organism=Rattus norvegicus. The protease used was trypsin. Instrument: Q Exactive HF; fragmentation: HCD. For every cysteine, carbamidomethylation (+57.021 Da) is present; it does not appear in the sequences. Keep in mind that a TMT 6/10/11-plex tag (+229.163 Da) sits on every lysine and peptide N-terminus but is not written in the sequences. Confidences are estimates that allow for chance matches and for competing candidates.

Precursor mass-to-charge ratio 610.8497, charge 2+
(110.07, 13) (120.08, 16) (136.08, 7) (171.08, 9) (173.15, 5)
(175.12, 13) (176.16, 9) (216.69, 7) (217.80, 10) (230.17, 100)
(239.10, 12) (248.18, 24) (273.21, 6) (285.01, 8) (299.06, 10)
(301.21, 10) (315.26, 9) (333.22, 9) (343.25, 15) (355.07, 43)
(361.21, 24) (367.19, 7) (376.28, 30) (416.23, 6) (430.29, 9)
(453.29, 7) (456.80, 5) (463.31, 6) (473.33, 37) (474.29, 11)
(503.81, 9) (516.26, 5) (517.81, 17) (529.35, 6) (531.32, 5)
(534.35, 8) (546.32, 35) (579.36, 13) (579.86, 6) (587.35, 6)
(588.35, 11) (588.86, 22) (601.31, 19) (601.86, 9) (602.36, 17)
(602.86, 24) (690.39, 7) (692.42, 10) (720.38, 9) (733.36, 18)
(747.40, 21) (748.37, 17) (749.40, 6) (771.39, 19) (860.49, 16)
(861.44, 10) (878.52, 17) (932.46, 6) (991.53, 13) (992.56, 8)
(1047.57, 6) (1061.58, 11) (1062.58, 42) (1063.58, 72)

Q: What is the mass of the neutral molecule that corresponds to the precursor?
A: Neutral mass: 1219.685 Da; formula: (m/z − 1.00728) × 2.

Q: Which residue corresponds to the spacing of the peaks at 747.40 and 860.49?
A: That is a gap of 113.09, so it matches leucine or isoleucine (L/I) (residue mass 113.08).

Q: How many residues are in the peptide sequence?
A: 7 residues.

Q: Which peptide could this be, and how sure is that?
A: {"MLGGCPK": "strong"}

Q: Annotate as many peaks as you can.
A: 230.17 is intact tag, 333.22 is a1, 361.21 is b1, 376.28 is y1, 473.33 is y2, 531.32 is b3, 690.39 is y4, 720.38 is a5, 747.40 is y5, 748.37 is b5, 860.49 is y6

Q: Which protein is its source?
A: Glutathione S-transferase class-mu 26 kDa isozyme (P08515, Schistosoma japonicum), residues 81 to 87.

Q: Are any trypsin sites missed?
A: It has none.

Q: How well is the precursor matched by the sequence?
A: Since the calculated m/z is 610.8484, the error works out to +2.1 ppm.